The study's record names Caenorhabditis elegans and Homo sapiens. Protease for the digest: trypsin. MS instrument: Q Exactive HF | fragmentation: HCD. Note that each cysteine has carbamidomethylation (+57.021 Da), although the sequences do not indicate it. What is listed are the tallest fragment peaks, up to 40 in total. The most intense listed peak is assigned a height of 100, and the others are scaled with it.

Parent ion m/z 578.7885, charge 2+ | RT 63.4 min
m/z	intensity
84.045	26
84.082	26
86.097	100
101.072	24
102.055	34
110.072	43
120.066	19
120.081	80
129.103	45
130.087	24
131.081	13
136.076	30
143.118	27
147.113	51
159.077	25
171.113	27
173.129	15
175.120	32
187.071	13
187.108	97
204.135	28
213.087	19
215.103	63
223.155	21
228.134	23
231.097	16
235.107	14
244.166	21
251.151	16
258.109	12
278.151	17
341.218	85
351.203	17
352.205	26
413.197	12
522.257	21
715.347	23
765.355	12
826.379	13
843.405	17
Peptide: DVVQEMNPPK, 99%
Theoretical neutral mass: 1155.5594 Da | Explained intensity: 46% | Bonds covered: 6 of 9 | Taxon: Caenorhabditis elegans | Precursor neutral mass: 1155.562 Da
Interpreted peaks:
imm. E-H2O: 84.045
imm. K-NH3: 84.082
imm. Q: 101.072
imm. E: 102.055
y1-H2O+: 129.103
y1-NH3+: 130.087
y1+: 147.113
a2+: 187.108
b2+: 215.103
y2+: 244.166
y3+: 341.218
y7-H2O++: 413.197
y6+: 715.347
y7-NH3+: 826.379
y7+: 843.405